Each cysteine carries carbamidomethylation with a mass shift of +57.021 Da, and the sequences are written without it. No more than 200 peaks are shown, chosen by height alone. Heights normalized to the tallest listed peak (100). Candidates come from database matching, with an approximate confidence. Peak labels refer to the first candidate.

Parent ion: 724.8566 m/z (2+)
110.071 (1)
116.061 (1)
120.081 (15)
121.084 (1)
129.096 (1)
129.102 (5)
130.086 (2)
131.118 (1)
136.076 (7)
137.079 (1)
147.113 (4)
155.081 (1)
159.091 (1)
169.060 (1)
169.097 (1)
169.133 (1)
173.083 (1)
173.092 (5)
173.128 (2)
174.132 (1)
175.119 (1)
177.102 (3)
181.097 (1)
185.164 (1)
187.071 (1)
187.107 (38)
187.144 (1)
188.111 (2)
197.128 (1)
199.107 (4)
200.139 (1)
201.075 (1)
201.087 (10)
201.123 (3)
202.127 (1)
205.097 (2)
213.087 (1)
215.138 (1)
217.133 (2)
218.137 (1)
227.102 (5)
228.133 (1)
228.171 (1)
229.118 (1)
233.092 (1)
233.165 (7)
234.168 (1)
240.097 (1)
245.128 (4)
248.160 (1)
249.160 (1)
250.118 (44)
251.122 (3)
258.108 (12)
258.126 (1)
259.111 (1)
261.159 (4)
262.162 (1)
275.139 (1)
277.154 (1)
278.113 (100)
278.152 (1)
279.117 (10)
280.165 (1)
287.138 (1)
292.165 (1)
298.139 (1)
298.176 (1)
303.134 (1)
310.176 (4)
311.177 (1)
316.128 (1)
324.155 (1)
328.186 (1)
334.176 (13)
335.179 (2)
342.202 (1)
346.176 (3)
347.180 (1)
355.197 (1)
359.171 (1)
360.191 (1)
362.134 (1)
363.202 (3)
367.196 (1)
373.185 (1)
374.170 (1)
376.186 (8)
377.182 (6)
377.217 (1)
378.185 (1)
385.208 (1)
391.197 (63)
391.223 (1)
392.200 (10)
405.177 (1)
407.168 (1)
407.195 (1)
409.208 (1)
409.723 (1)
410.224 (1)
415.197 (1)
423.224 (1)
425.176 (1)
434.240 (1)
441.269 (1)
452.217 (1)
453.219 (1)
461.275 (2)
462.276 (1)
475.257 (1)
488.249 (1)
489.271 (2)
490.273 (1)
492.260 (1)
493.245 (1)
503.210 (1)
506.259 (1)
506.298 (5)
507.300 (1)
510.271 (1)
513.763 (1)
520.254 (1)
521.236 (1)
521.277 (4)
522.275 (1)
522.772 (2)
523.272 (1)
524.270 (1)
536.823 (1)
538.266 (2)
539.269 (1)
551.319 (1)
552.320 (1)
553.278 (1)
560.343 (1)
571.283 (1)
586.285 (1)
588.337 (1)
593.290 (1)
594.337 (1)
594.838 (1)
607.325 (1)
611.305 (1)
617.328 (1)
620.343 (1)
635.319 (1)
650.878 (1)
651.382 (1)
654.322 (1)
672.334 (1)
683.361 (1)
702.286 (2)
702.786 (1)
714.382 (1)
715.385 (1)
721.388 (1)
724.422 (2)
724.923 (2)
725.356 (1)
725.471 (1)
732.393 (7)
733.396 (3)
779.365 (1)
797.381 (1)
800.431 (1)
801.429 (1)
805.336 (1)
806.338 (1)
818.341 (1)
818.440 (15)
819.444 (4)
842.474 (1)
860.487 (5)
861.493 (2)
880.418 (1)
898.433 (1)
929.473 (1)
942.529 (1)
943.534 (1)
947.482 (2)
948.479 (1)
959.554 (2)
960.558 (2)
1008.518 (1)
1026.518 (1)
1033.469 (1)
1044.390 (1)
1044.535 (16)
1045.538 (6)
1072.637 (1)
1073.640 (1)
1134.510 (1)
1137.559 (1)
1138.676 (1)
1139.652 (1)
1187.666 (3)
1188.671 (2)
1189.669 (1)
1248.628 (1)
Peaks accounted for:
- 147.11: y1
- 248.16: y2
- 434.24: y3
- 521.28: y4
- 620.34: y5
- 721.39: y6
- 818.44: y7
- 409.72: y7²⁺
- 947.48: y8
- 1044.54: y9
- 522.77: y9²⁺
- 1248.63: y11
- 201.09: b2
- 258.11: b3
- 405.18: b4
- 129.10: y1-H2O
- 130.09: y1-NH3
- 800.43: y7-H2O
- 929.47: y8-H2O
- 1026.52: y9-H2O
- 513.76: y9-H2O²⁺
- 240.10: b3-H2O
- 173.09: a2
- 377.18: a4
- 120.08: Imm-F
- 159.09: Imm-W
- 121.08: Imm-F isotope
- 259.11: b3 isotope
- 378.19: a4 isotope
- 410.22: y7²⁺ isotope
- 523.27: y9²⁺ isotope
- 801.43: y7-H2O isotope
- 819.44: y7 isotope
- 948.48: y8 isotope
- 1045.54: y9 isotope
Peptide matches:
1. AEGFPEPTVSWTK (prob. 99%)
Monoisotopic mass: 1447.6983 Da; Explained intensity: 21%; Backbone bonds with an ion: 11 of 12; Protein match: Neural cell adhesion molecule 1 (NCAM1, P31836); Protein's organism: Bos taurus; Neutral mass: 1447.699 Da; Order not fixed by the main ion series: A1-E2

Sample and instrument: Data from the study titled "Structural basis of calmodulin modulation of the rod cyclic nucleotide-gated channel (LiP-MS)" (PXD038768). Biological source: Bos taurus. Conditions of this sample: material: rod outer segment membranes. Protein digestion was performed with trypsin. Acquired on Orbitrap Exploris 480 with HCD.